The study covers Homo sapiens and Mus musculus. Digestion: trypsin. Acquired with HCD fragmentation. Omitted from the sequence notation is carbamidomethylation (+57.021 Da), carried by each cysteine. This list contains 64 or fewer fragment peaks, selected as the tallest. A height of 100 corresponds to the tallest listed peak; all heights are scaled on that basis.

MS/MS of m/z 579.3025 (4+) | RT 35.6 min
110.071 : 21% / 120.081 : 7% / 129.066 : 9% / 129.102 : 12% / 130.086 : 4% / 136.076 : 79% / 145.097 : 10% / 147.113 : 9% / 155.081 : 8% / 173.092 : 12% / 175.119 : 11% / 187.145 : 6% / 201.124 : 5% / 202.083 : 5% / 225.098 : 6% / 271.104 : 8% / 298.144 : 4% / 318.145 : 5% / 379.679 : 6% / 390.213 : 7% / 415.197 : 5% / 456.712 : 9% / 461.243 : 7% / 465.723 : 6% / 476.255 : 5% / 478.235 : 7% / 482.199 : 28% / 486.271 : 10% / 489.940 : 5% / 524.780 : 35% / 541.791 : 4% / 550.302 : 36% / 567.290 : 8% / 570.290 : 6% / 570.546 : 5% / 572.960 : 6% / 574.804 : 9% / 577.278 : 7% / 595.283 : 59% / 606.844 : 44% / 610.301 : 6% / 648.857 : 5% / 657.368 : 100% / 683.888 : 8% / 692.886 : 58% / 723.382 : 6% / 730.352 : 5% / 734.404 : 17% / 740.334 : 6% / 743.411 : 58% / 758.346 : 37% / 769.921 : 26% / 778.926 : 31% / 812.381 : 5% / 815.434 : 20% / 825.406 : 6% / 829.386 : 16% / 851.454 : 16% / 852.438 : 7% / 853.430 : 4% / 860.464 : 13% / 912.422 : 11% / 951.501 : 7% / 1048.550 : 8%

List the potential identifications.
{"HSQELYATATLQRPGSLAAGSR": "99%"}

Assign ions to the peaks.
657.368 y13 2+, 136.076 Y immonium, 595.283 b5, 692.886 y14 2+, 743.411 y15 2+, 606.844 y12 2+, 758.346 b6, 550.302 y11 2+, 778.926 y16 2+, 482.199 b4, 769.921 y16-H2O 2+, 110.071 H immonium, 815.434 y9, 734.404 y15-H2O 2+, 851.454 y17-H2O 2+, 829.386 b7, 860.464 y17 2+, 173.092 int. AT, 912.422 b8-H2O, 175.119 y1, 145.097 int. AT-CO, 486.271 y10 2+, 574.804 parent-H2O 4+, 129.066 int. AG, 456.712 b8-H2O 2+, 683.888 y14-H2O 2+, 155.081 int. PG, 567.290 a5, 461.243 y5, 390.213 y4, 577.278 b5-H2O, 379.679 b6 2+, 225.098 b2, 740.334 b6-H2O, 465.723 b8 2+, 730.352 a6, 648.857 y13-NH3 2+, 415.197 b7 2+, 201.124 int. SL, 298.144 b5 2+, 541.791 y11-NH3 2+